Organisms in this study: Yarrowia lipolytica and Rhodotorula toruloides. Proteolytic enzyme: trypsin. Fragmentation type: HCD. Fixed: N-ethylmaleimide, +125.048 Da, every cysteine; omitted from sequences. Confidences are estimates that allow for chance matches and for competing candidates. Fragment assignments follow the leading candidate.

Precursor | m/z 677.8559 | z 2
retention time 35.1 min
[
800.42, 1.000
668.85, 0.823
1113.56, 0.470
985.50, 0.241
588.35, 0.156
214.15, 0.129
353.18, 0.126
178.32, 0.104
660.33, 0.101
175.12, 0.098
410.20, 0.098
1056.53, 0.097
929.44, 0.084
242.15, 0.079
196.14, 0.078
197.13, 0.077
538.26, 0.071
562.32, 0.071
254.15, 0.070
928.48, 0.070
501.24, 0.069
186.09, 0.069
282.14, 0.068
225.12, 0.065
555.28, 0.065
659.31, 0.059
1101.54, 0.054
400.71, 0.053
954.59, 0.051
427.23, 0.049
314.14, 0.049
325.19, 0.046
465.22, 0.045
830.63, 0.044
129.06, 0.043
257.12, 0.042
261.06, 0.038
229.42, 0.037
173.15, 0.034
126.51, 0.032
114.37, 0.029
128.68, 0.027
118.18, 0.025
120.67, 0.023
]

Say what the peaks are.
175.12 y1 +R, 588.35 y5, 800.42 y7 +PD, 400.71 y7^2, 928.48 y8 +Q, 985.50 y9 +G, 1056.53 y10 +A, 1113.56 y11 +G, 242.15 b2 +QL, 427.23 b5 +GAG, 555.28 b6 +Q, 225.12 b2-NH3, 282.14 b3-NH3, 353.18 b4-NH3, 410.20 b5-NH3, 538.26 b6-NH3, 214.15 a2, 668.85 p-H2O^2, 129.06 GA internal, 186.09 GQ internal, 257.12 AGQ internal, 314.14 GAGQ internal

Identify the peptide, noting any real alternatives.
QLGAGQPDAQLTR
Confidence in the match: near certain, 99%

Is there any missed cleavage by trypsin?
No, none.

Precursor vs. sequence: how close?
Calculated m/z 677.8573 implies an error of -2.1 ppm.

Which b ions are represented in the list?
b2, b5 and b6.